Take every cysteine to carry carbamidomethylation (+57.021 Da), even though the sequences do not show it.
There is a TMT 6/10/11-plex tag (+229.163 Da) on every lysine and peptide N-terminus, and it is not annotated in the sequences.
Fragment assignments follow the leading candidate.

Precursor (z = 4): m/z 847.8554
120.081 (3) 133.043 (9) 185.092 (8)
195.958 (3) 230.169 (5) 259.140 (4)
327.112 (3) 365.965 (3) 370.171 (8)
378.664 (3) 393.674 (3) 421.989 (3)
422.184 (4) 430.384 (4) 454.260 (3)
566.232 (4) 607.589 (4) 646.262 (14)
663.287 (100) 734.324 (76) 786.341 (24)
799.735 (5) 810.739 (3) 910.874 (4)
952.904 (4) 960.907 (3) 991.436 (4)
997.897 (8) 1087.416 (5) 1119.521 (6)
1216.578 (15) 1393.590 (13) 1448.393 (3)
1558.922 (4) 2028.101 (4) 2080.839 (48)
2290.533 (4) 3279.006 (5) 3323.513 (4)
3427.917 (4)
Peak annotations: 566.232 (y5) | 663.287 (y6 +P) | 734.324 (y7 +A) | 1119.521 (y11) | 1216.578 (y12 +P) | 454.260 (b2 +HS) | 786.341 (b5 +CGD) | 393.674 (b5++) | 422.184 (b6++ +G) | 1393.590 (b10) | 646.262 (y6-NH3) | 997.897 (b15-H2O++) | 185.092 (internal PS) | 370.171 (internal PSGQ) | 120.081 (imm(F)) | 133.043 (imm(C(cam))) | 230.169 (intact tag)
Possible sequences:
1. HSCGDGFCSRPNM[Oxidation]CTCPSGQIAPSCGSR: 90%
Modified residues: oxidation on M13
Molecular formula: C129[13C]4H211N44[15N]O47S6
Calculated mass: 3387.3933 Da
Precursor mass error: -0.2 ppm
Matched intensity: 70%
Bond coverage: 9 of 27
Organism: Homo sapiens

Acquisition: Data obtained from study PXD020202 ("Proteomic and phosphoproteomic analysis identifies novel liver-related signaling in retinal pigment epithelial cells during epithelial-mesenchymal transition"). The sample was obtained from Homo sapiens. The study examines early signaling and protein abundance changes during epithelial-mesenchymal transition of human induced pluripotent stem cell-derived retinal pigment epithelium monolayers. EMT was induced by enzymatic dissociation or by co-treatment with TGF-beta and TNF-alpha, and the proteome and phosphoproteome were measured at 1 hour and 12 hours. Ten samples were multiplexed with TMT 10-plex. Recorded for this sample: strain: hiPSC-derived retinal pigment epithelium (from IMR-90 fibroblast iPSCs); material: cells. For digestion, trypsin was used. For these measurements the instrument was Q Exactive. Multiply charged fragments may be listed at their singly charged m/z, since the data were charge-deconvoluted.